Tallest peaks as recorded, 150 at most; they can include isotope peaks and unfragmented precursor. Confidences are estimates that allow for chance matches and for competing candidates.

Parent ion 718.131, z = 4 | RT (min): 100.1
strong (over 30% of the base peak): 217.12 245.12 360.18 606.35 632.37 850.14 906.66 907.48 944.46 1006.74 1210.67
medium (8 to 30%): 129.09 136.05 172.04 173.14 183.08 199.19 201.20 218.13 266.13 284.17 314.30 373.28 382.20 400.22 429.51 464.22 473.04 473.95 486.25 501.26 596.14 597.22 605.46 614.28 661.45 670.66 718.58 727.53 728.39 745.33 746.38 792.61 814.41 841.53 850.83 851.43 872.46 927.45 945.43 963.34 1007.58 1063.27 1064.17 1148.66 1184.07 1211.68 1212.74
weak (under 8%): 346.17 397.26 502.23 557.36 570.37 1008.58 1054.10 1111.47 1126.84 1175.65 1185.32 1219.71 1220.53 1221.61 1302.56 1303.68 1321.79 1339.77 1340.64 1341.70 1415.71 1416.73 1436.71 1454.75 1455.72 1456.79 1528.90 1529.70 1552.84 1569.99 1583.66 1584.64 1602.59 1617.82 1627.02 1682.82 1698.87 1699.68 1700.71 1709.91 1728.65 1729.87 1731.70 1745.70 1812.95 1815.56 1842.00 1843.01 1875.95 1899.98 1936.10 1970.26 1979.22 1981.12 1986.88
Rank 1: MITSAAGILSLLDEDEPQLKEFALHK (firm, 99%)
Modified residues: none
Theoretical neutral mass: 2868.4943 Da
Cleavages seen: 16 of 25
Peak annotations: 284.17 (y2) | 397.26 (y3) | 199.19 (y3^2) | 872.46 (y7) | 1210.67 (y10) | 606.35 (y10^2) | 1339.77 (y11) | 1454.75 (y12) | 792.61 (y13^2) | 1698.87 (y14) | 850.14 (y14^2) | 906.66 (y15^2) | 963.34 (y16^2) | 1006.74 (y17^2) | 1063.27 (y18^2) | 1184.07 (y21^2) | 245.12 (b2) | 346.17 (b3) | 632.37 (b7) | 745.33 (b8) | 1415.71 (b14) | 129.09 (y1-18) | 266.13 (y2-18) | 1321.79 (y11-18) | 1054.10 (y18-18^2) | 486.25 (b5-18) | 614.28 (b7-18) | 927.45 (b10-18) | 217.12 (a2) | 746.38 (b8 isotope) | 1211.68 (y10 isotope) | 1340.64 (y11 isotope) | 1455.72 (y12 isotope)

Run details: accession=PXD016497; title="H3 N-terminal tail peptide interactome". This one is from Xenopus laevis. enzyme=trypsin. Fragmentation was carried out by HCD, with Orbitrap Fusion as the instrument. Fragment masses are of low resolution, good to about 0.5 m/z.